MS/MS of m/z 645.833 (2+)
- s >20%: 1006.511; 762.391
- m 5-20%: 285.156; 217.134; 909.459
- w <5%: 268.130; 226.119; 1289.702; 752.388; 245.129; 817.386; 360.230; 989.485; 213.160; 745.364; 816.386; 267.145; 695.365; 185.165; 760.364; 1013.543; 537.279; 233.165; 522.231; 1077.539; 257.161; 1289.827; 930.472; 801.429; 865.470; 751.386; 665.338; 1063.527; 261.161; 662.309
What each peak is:
537.279	y(4)
665.338	y(5) +Q
762.391	y(6) +P
909.459	y(7) +F
1006.511	y(8) +P
285.156	b(3) +NGL
745.364	y(6)-NH3
989.485	y(8)-NH3
267.145	b(3)-H2O
268.130	b(3)-NH3
257.161	a(3)
217.134	internal-PF-CO
226.119	internal-PQ
245.129	internal-PF
Rank 1: NGLPFPQQFSR
Chance of being right: 0.99
Modifications: none
Chemical formula: C59H87N17O16
Calculated mass: 1289.6517 Da
Intensity explained: 83%
Cleavages seen: 5 of 10
Protein: CBK1 kinase activator protein MOB2 (MOB2, P43563)
Neutral mass: 1289.651 Da

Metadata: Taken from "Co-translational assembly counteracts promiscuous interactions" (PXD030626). This sample is of Saccharomyces cerevisiae origin. Digestion protease: trypsin. Instrument of acquisition: Orbitrap Fusion Lumos. Fragments with a clear isotope pattern were recalculated as singly charged ions.